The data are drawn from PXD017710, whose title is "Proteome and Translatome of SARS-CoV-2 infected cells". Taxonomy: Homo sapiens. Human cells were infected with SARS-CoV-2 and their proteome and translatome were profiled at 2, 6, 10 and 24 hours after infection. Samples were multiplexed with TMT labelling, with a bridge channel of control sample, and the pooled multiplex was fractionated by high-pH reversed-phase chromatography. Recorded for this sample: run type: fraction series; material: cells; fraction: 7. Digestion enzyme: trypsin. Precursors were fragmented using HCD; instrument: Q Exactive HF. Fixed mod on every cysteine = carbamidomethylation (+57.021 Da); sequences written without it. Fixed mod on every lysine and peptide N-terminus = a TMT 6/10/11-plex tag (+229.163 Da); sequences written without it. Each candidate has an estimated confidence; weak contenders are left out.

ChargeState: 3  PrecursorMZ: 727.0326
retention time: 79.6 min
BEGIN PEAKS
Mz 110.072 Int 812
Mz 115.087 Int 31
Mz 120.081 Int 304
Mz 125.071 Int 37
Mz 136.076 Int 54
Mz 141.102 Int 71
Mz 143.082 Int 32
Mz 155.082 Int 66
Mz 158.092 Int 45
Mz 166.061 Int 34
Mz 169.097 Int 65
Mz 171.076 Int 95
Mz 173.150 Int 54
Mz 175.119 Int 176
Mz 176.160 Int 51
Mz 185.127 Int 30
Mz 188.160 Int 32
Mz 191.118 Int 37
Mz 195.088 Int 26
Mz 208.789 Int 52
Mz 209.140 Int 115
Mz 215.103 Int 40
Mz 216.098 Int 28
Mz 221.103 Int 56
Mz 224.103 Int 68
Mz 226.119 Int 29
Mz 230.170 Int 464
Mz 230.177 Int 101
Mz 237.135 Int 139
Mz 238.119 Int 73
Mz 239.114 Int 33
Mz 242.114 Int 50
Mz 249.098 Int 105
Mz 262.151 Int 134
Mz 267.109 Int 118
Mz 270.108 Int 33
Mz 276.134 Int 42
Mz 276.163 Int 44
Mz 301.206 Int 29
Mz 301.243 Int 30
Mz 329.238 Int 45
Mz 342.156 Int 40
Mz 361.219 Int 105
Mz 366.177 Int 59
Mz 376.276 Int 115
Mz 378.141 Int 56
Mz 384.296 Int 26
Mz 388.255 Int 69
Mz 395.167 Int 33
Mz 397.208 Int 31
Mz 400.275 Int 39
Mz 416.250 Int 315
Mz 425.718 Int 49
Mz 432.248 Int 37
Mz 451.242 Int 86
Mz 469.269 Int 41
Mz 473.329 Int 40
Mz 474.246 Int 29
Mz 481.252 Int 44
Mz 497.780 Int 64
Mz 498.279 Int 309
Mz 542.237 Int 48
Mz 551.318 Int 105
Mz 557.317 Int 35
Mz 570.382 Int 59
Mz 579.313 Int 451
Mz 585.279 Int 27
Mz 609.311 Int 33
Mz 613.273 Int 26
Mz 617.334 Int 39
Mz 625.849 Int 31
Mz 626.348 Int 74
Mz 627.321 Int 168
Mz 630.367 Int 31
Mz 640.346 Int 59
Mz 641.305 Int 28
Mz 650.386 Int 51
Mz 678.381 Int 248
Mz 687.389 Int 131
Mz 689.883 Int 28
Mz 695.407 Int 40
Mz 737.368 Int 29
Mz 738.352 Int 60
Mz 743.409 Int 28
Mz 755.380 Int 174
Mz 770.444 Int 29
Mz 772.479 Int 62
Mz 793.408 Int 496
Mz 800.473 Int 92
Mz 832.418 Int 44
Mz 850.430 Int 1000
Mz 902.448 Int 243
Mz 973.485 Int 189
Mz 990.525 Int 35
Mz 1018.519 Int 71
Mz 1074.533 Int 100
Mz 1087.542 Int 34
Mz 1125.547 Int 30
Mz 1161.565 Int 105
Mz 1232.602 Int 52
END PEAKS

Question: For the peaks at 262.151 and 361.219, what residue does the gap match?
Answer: The gap equals 99.068 and corresponds to valine (V), which has a residue mass of 99.068.

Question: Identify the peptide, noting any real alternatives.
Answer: WYVDGPASTAFQEHVSR
Estimated confidence: 0.99

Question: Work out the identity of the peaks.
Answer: 110.072: imm(H), 120.081: imm(F), 136.076: imm(Y), 141.102: PA-28 internal, 155.082: GP internal, 158.092: y(1)-17, 169.097: PA internal, 175.119: y(1), 209.140: HV-28 internal, 215.103: VD internal, 226.119: GPA internal, 230.170: intact tag, 237.135: HV internal, 239.114: EH-28 internal, 249.098: EH-18 internal, 262.151: y(2), 267.109: EH internal, 270.108: DGP internal, 276.134: FQ internal, 361.219: y(3), 366.177: EHV internal, 388.255: a(1), 395.167: QEH internal, 416.250: b(1), 481.252: y(4)-17, 498.279: y(4), 542.237: FQEH internal, 551.318: a(2), 579.313: b(2), 609.311: y(5)-18, 627.321: y(5), 650.386: a(3), 678.381: b(3), 737.368: y(6)-18, 738.352: y(6)-17, 755.380: y(6), 793.408: b(4), 832.418: b(5)-18, 850.430: b(5), 902.448: y(7), 973.485: y(8), 990.525: a(7), 1018.519: b(7), 1074.533: y(9), 1087.542: b(8)-18, 1161.565: y(10), 1232.602: y(11)

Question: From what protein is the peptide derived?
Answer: Lanosterol synthase (LSS, P48449), residues 348 to 364.